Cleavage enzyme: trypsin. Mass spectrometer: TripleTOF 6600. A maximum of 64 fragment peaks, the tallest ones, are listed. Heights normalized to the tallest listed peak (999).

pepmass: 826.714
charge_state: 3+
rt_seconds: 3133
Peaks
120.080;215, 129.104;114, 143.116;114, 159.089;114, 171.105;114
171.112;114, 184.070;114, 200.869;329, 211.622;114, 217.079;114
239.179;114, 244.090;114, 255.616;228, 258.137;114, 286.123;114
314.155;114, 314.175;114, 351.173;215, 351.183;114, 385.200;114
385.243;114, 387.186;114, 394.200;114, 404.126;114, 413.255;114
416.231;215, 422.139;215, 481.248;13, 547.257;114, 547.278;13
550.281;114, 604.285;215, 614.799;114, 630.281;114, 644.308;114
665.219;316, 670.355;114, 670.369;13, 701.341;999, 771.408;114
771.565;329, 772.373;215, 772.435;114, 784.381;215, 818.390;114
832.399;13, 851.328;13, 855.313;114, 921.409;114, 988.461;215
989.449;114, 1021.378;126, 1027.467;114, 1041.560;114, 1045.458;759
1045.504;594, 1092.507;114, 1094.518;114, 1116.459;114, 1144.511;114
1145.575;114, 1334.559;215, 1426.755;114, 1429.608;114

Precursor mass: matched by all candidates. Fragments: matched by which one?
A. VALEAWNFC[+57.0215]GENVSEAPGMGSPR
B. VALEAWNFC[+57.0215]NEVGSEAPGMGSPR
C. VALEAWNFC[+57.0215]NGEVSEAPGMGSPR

B, sequence VALEAWNFC[+57.0215]NEVGSEAPGMGSPR. Matched fragment ions of the b and y series: 11 for A, 14 for B and 11 for C.

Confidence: 0.99
Marked peaks: y4 416.231, y5 547.257, y6 604.285, y7 701.341, y7++ 351.173, y8 772.373, y10 988.461, y11 1045.458, y12 1144.511, b2 171.112, b4 413.255, b6 670.355, b7 784.381, b11 1334.559, y3-H2O++ 171.105, y11-H2O 1027.467, y18-NH3++ 989.449, a2 143.116, a4 385.243, internal SE 217.079, internal NE 244.090, internal PGM 286.123, internal ALE 314.175, internal ALEA 385.200, internal C[+57.0215]NE 404.126, Imm-F 120.080